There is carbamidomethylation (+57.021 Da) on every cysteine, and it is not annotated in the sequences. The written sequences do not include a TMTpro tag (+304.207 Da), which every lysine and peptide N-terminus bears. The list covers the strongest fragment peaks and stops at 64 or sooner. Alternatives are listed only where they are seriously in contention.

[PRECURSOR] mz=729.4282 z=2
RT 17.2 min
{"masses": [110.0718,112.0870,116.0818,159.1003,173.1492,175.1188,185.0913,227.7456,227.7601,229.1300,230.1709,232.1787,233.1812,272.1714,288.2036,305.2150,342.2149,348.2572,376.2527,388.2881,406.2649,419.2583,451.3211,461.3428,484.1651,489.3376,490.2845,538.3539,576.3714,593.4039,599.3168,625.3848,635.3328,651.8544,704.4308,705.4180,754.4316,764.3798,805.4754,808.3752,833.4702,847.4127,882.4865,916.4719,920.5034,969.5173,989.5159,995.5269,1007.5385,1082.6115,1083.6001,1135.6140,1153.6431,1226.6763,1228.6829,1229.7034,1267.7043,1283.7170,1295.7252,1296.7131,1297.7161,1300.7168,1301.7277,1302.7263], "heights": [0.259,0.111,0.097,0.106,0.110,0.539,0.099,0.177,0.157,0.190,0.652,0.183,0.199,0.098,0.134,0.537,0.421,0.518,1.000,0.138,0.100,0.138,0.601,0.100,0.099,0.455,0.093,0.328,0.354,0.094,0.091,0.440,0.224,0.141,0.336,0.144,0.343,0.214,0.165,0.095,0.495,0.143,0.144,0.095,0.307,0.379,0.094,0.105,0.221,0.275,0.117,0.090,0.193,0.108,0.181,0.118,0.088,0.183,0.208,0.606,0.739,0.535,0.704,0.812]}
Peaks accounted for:
| m/z | ion |
|---|---|
| 451.3211 | y1 +K |
| 538.3539 | y2 +S |
| 625.3848 | y3 +S |
| 754.4316 | y4 +E |
| 882.4865 | y5 +Q |
| 969.5173 | y6 +S |
| 1082.6115 | y7 +L |
| 376.2527 | b1 +A |
| 489.3376 | b2 +L |
| 576.3714 | b3 +S |
| 704.4308 | b4 +Q |
| 833.4702 | b5 +E |
| 920.5034 | b6 +S |
| 1007.5385 | b7 +S |
| 989.5159 | b7-H2O |
| 348.2572 | a1 |
| 461.3428 | a2 |
| 805.4754 | a5 |
| 305.2150 | whole tag |
Call: ALSQESSK, secure, 99%
Modifications: only the fixed ones
Molecular formula: C50[13C]14H110N12[15N]4O21
Calculated mass: 1456.8383 Da
Mass error: +2.5 ppm
Bonds covered: 7 of 7
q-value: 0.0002
Protein's organism: Homo sapiens
Residues the ladder does not order: none

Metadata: Organism: Homo sapiens. The sample: material: cells. Digestion: trypsin. These are HCD spectra.